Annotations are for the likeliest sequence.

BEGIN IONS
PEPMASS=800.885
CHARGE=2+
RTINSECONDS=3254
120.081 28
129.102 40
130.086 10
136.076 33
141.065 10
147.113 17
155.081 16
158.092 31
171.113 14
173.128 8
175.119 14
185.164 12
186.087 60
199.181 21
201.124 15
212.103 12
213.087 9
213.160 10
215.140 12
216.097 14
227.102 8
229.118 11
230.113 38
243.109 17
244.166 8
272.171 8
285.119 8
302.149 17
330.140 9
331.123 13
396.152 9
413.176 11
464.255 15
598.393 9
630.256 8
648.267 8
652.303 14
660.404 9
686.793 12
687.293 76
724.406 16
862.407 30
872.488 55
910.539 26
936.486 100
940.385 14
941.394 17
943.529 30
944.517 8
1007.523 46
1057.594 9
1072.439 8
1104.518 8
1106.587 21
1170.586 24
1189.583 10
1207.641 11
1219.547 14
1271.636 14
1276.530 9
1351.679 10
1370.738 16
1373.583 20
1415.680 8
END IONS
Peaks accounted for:
* 147.113 = y1+
* 464.255 = y4+
* 724.406 = y6+
* 936.486 = y8+
* 1007.523 = y9+
* 1170.586 = y10+
* 1271.636 = y11+
* 1415.680 = y13+
* 186.087 = b2+
* 243.109 = b3+
* 330.140 = b4+
* 129.102 = y1-H2O+
* 130.086 = y1-NH3+
* 660.404 = y6-CH4SO+
* 872.488 = y8-CH4SO+
* 943.529 = y9-CH4SO+
* 1106.587 = y10-CH4SO+
* 1207.641 = y11-CH4SO+
* 413.176 = b5-H2O+
* 648.267 = b7-NH3+
* 158.092 = a2+
* 216.097 = internal-AGS
* 120.081 = F immonium
* 136.076 = Y immonium
Shortlist:
1) NAGSTYAPDFLGM(ox)LK | 99%
Modified residues: oxidation on M13 | Backbone bonds with an ion: 9 of 14 | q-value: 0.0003 | Observed mass: 1599.755 Da | Order not fixed by the main ion series: N1-A2, P8-D9, F10-L11, G12-L14

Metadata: The proteins had been digested by trypsin. Frag. method: HCD.